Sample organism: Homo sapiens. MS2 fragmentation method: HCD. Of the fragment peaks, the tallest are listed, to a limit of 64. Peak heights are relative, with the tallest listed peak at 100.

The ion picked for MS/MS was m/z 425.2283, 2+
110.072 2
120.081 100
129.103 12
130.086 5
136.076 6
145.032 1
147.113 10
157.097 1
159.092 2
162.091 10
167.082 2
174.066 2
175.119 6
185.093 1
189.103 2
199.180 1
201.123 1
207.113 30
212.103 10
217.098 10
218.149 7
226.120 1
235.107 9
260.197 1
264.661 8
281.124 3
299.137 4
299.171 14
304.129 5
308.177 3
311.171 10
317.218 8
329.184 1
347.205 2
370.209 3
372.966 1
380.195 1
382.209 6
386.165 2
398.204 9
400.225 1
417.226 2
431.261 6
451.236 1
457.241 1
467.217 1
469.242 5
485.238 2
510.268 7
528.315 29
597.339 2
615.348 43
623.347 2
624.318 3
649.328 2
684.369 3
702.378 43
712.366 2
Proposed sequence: FSSPNVAK (very high, 99%)
Mods: none
Molecular formula: C38H60N10O12
Precursor mass error: +3.3 ppm
Bond coverage: 7 of 7
Protein: Probable arginine--tRNA ligase, mitochondrial (RARS2, Q5T160)
Protein's organism: Homo sapiens
Observed mass: 848.442 Da
Residues whose order the peaks leave open: none
Peak annotations: 120.081 (F immonium); 129.103 (y1-H2O); 130.086 (y1-NH3); 147.113 (y1); 157.097 (internal-SP-CO); 167.082 (internal-SP-H2O); 185.093 (internal-SP); 201.123 (y2-NH3); 207.113 (a2); 212.103 (internal-PN); 217.098 (b2-H2O); 218.149 (y2); 235.107 (b2); 264.661 (y5²⁺); 281.124 (internal-SPN-H2O); 299.137 (internal-SPN); 299.171 (y6-H2O²⁺); 304.129 (b3-H2O); 308.177 (y6²⁺); 311.171 (internal-PNV); 317.218 (y3); 382.209 (internal-PNVA); 386.165 (internal-SSPN); 398.204 (internal-SPNV); 431.261 (y4); 528.315 (y5); 597.339 (y6-H2O); 615.348 (y6); 684.369 (y7-H2O); 702.378 (y7)